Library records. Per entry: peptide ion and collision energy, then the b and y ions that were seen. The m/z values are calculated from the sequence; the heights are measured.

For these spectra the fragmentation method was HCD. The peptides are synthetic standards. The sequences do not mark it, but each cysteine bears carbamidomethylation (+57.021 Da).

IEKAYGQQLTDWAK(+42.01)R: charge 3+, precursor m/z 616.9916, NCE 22
175.119 : 0.040 [y1]
243.134 : 0.110 [b2]
345.224 : 0.060 [y2]
409.711 : 0.170 [y6 2+]
416.262 : 0.270 [y3]
459.738 : 0.340 [b8 2+]
516.280 : 0.270 [b9 2+]
530.283 : 0.070 [y8 2+]
566.803 : 0.090 [b10 2+]
602.341 : 0.470 [y4]
605.329 : 0.220 [b5]
624.317 : 0.110 [b11 2+]
717.368 : 0.580 [y5]
752.875 : 0.060 [b13 2+]
790.409 : 0.080 [b7]
803.920 : 0.170 [y13 2+]
818.416 : 1.000 [y6]
868.442 : 0.060 [y14 2+]
918.468 : 0.230 [b8]
931.500 : 0.220 [y7]
1247.627 : 0.080 [b11]

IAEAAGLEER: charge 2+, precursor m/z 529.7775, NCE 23
175.119 : 0.150 [y1]
185.128 : 0.800 [b2]
304.162 : 0.160 [y2]
314.171 : 0.470 [b3]
337.677 : 0.040 [y6 2+]
385.208 : 0.340 [b4]
433.204 : 0.280 [y3]
437.717 : 0.230 [y8 2+]
456.245 : 0.290 [b5]
473.235 : 0.130 [y9 2+]
513.267 : 0.060 [b6]
546.288 : 0.190 [y4]
603.310 : 1.000 [y5]
674.347 : 0.680 [y6]
745.384 : 0.600 [y7]
874.427 : 0.830 [y8]
945.464 : 0.330 [y9]

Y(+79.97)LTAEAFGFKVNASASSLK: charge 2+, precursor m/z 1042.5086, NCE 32
147.113 : 0.250 [y1]
260.197 : 0.220 [y2]
347.229 : 0.210 [y3]
357.121 : 0.280 [b2]
434.261 : 0.320 [y4]
458.169 : 0.390 [b3]
505.298 : 0.180 [y5]
529.206 : 0.250 [b4]
592.330 : 0.340 [y6]
658.248 : 0.360 [b5]
713.888 : 0.530 [y14 2+]
729.286 : 0.270 [b6]
777.410 : 0.620 [y8]
778.409 : 0.310 [y15 2+]
813.928 : 0.430 [y16 2+]
864.452 : 0.930 [y17 2+]
876.479 : 0.450 [y9]
1004.573 : 0.630 [y10]
1151.642 : 0.310 [y11]
1208.663 : 1.000 [y12]
1307.607 : 0.150 [b11]
1355.732 : 0.690 [y13]
1426.769 : 0.490 [y14]
1555.812 : 0.170 [y15]

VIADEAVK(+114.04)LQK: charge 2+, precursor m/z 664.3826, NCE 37
147.113 : 0.200 [y1]
213.160 : 0.860 [b2]
275.171 : 0.160 [y2]
284.197 : 0.090 [b3]
388.255 : 0.380 [y3]
599.304 : 0.070 [b6]
630.393 : 0.760 [y4]
729.462 : 0.340 [y5]
800.499 : 0.400 [y6]
929.541 : 0.250 [y7]
1044.568 : 0.380 [y8]
1115.605 : 1.000 [y9]
1228.690 : 0.040 [y10]

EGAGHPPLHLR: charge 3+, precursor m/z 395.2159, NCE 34
175.119 : 0.420 [y1]
187.071 : 0.030 [b2]
213.135 : 0.280 [y3 2+]
269.677 : 0.010 [y4 2+]
288.203 : 0.430 [y2]
318.203 : 0.470 [y5 2+]
366.729 : 0.850 [y6 2+]
425.262 : 0.720 [y3]
435.259 : 0.030 [y7 2+]
463.770 : 0.010 [y8 2+]
527.799 : 0.030 [y10 2+]
538.346 : 0.310 [y4]
635.399 : 1.000 [y5]
732.452 : 0.970 [y6]

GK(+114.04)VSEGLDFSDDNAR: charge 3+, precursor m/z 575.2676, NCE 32
175.119 : 0.060 [y1]
246.156 : 0.040 [y2]
300.167 : 0.100 [b2]
339.146 : 0.010 [y6 2+]
360.199 : 0.190 [y3]
399.235 : 0.150 [b3]
412.680 : 0.040 [y7 2+]
475.226 : 0.300 [y4]
486.267 : 0.040 [b4]
590.253 : 0.530 [y5]
615.310 : 0.080 [b5]
672.331 : 0.220 [b6]
677.285 : 1.000 [y6]
785.415 : 0.090 [b7]
824.353 : 0.370 [y7]
900.442 : 0.220 [b8]
939.380 : 0.330 [y8]
1047.510 : 0.020 [b9]
1109.486 : 0.020 [y10]

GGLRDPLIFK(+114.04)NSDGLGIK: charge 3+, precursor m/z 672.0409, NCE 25
147.113 : 0.170 [y1]
260.197 : 0.050 [y2]
317.218 : 0.110 [y3]
355.203 : 0.110 [b7 2+]
411.745 : 0.100 [b8 2+]
485.279 : 0.060 [b9 2+]
487.324 : 0.140 [y5]
499.262 : 0.260 [b5]
523.285 : 0.300 [y9 2+]
596.820 : 0.700 [y10 2+]
602.351 : 0.100 [y6]
606.348 : 0.220 [b10 2+]
653.362 : 0.310 [y11 2+]
663.370 : 0.170 [b11 2+]
689.383 : 0.340 [y7]
706.886 : 0.070 [b12 2+]
709.399 : 0.770 [b7]
758.430 : 0.210 [y13 2+]
764.399 : 0.050 [b13 2+]
803.426 : 0.840 [y8]
822.483 : 1.000 [b8]
877.963 : 0.070 [b16 2+]
934.505 : 0.140 [b17 2+]
969.552 : 0.330 [b9]
1045.564 : 0.310 [y9]
1192.632 : 0.360 [y10]

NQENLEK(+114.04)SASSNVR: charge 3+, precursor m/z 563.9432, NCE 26
175.119 : 0.030 [y1]
243.109 : 0.280 [b2]
274.187 : 0.020 [y2]
281.651 : 0.020 [y5 2+]
317.169 : 0.020 [y6 2+]
360.685 : 0.020 [y7 2+]
372.151 : 0.080 [b3]
388.230 : 0.050 [y3]
475.262 : 0.230 [y4]
481.754 : 0.310 [y8 2+]
485.733 : 0.080 [b7 2+]
486.194 : 0.060 [b4]
529.249 : 0.050 [b8 2+]
546.276 : 0.160 [y9 2+]
562.294 : 1.000 [y5]
564.768 : 0.040 [b9 2+]
599.278 : 0.160 [b5]
602.818 : 0.100 [y10 2+]
608.284 : 0.010 [b10 2+]
633.331 : 0.460 [y6]
659.839 : 0.200 [y11 2+]
720.363 : 0.720 [y7]
724.360 : 0.560 [y12 2+]
728.321 : 0.180 [b6]
788.390 : 0.040 [y13 2+]
962.501 : 0.080 [y8]
970.459 : 0.010 [b7]
1091.544 : 0.030 [y9]

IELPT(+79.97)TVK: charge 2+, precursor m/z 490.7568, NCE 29
147.113 : 0.050 [y1]
243.134 : 1.000 [b2]
246.181 : 0.030 [y2]
313.151 : 0.010 [y5 2+]
347.229 : 0.080 [y3]
356.218 : 0.040 [b3]
369.694 : 0.050 [y6 2+]
528.243 : 0.020 [y4]
625.296 : 0.180 [y5]
738.380 : 0.390 [y6]
867.422 : 0.100 [y7]

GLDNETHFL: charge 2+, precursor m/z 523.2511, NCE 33
132.102 : 0.100 [y1]
171.113 : 0.700 [b2]
279.170 : 0.170 [y2]
286.140 : 0.170 [b3]
400.183 : 0.020 [b4]
416.229 : 0.680 [y3]
517.277 : 0.410 [y4]
529.225 : 0.030 [b5]
630.273 : 0.040 [b6]
646.320 : 0.180 [y5]
760.362 : 0.340 [y6]
767.332 : 0.030 [b7]
875.389 : 1.000 [y7]

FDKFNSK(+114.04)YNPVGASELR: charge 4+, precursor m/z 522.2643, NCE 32
175.119 : 0.070 [y1]
263.103 : 0.020 [b2]
288.203 : 0.080 [y2]
391.198 : 0.020 [b3]
414.732 : 0.010 [y8 2+]
417.246 : 0.020 [y3]
420.200 : 0.010 [b9 3+]
491.243 : 0.010 [b7 2+]
504.278 : 0.100 [y4]
538.266 : 0.030 [b4]
572.775 : 0.050 [b8 2+]
575.315 : 0.060 [y5]
600.285 : 0.020 [b15 3+]
629.796 : 0.100 [b9 2+]
632.336 : 1.000 [y6]
652.309 : 0.030 [b5]
678.323 : 0.020 [b10 2+]
731.405 : 0.030 [y7]
739.341 : 0.020 [b6]
756.367 : 0.030 [b12 2+]
828.457 : 0.010 [y8]
981.479 : 0.010 [b7]

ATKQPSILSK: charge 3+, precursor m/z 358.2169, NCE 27
147.113 : 0.350 [y1]
173.092 : 0.190 [b2]
174.118 : 0.040 [y3 2+]
215.126 : 0.020 [b4 2+]
230.660 : 0.030 [y4 2+]
234.145 : 1.000 [y2]
263.653 : 0.020 [b5 2+]
301.187 : 0.130 [b3]
307.169 : 0.090 [b6 2+]
322.703 : 0.250 [y6 2+]
347.229 : 0.940 [y3]
429.246 : 0.520 [b4]
450.779 : 0.370 [y8 2+]
460.313 : 0.600 [y4]
501.303 : 0.260 [y9 2+]
526.298 : 0.010 [b5]
547.345 : 0.300 [y5]
613.330 : 0.130 [b6]
644.398 : 0.960 [y6]
726.414 : 0.030 [b7]
772.456 : 0.170 [y7]